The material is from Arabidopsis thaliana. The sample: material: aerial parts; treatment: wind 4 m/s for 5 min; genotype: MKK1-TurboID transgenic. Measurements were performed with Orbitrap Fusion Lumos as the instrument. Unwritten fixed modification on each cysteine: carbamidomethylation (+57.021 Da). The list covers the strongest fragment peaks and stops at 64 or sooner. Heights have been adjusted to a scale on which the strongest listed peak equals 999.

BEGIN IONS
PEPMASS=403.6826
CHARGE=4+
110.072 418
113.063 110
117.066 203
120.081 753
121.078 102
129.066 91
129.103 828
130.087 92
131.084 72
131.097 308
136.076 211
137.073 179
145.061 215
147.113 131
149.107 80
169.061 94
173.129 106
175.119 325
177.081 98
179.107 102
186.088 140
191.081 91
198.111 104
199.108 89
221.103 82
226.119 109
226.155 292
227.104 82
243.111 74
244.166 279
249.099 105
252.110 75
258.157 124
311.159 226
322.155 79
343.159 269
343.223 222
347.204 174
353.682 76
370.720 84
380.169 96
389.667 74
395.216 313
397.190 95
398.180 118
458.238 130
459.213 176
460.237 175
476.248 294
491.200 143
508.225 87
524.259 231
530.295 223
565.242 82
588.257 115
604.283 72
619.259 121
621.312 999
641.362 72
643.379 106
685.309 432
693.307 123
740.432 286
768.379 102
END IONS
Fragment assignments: 175.12: y1; 322.16: y2; 459.21: y3; 588.26: y4; 685.31: y5; 343.16: y5++; 145.06: b2; 258.16: y2-CH4SO; 395.22: y3-CH4SO; 524.26: y4-CH4SO; 621.31: y5-CH4SO; 311.16: y5-CH4SO++; 768.38: y6-CH4SO; 117.07: a2; 380.17: int QHN; 508.23: int QQHN; 110.07: immonium H; 120.08: immonium F
Top candidate: SGQQHNQFPEHM[Oxidation]R
Reliability: 0.99
Formula: C66H98N24O22S; Mass error: +0.3 ppm; Bond coverage: 6 of 12; Protein's organism: Arabidopsis thaliana